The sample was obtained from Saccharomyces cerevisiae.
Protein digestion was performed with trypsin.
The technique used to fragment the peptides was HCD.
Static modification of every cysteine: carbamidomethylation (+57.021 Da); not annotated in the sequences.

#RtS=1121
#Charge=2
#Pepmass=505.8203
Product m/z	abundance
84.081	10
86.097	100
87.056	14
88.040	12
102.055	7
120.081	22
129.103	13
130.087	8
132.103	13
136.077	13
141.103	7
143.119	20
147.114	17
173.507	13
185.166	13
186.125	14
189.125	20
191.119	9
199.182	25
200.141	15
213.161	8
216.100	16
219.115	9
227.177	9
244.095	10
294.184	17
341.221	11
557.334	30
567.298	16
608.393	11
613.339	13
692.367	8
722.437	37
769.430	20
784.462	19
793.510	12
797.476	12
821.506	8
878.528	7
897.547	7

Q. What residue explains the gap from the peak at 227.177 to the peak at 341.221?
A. The gap comes to 114.044. The residue that fits is asparagine (N), residue mass 114.043.

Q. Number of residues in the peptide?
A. It has 9 residues.

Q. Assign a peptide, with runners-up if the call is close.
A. ILNIPLAEK (99%)

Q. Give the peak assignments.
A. 86.097 immonium L/I | 557.334 y5+ | 199.182 a2+ | 784.462 y7+ | 147.114 y1+ | 87.056 immonium N | 129.103 y1-H2O+ | 341.221 b3+ | 84.081 immonium K-NH3 | 227.177 b2+ | 130.087 y1-NH3+ | 102.055 immonium E | 897.547 y8+

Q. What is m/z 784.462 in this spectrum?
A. m/z: 784.462 | Ion: y7+ | Description: the last 7 residues (NIPLAEK), charge 1+